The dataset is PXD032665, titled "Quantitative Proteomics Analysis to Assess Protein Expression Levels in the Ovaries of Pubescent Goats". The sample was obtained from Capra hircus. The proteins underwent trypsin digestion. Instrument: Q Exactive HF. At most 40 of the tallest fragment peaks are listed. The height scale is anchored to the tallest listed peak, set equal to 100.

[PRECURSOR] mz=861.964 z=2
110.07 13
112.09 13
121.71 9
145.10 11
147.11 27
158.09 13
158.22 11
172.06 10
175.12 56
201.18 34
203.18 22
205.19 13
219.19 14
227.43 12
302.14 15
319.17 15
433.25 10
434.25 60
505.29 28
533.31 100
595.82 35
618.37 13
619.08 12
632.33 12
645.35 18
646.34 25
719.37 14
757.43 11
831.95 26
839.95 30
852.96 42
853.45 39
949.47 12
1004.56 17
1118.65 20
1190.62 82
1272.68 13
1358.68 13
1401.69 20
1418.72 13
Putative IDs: {"[+304.2054]-EALRTEADTISGR": 0.99}
Mods: an iTRAQ 8-plex tag on the N-terminus | Elemental formula: C64[13C]7H123N22[15N]O26 | Backbone bonds with an ion: 9 of 12 | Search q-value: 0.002 | Neutral mass: 1721.913 Da
Peak assignments:
110.07 13 (?)
112.09 13 (imm. R-NH3)
121.71 9 (?)
145.10 11 (?)
147.11 27 (?)
158.09 13 (y1-NH3)
158.22 11 (?)
172.06 10 (?)
175.12 56 (y1)
201.18 34 (?)
203.18 22 (?)
205.19 13 (?)
219.19 14 (?)
227.43 12 (?)
302.14 15 (y3-NH3)
319.17 15 (y3)
433.25 10 (?)
434.25 60 (b1)
505.29 28 (b2)
533.31 100 (y5)
595.82 35 (b8^2+)
618.37 13 (b3)
619.08 12 (?)
632.33 12 (?)
645.35 18 (y12^2+)
646.34 25 (b9^2+)
719.37 14 (y7)
757.43 11 (?)
831.95 26 (?)
839.95 30 (?)
852.96 42 (prec-H2O^2+)
853.45 39 (prec-NH3^2+)
949.47 12 (y9)
1004.56 17 (b6)
1118.65 20 (?)
1190.62 82 (b8)
1272.68 13 (?)
1358.68 13 (?)
1401.69 20 (?)
1418.72 13 (?)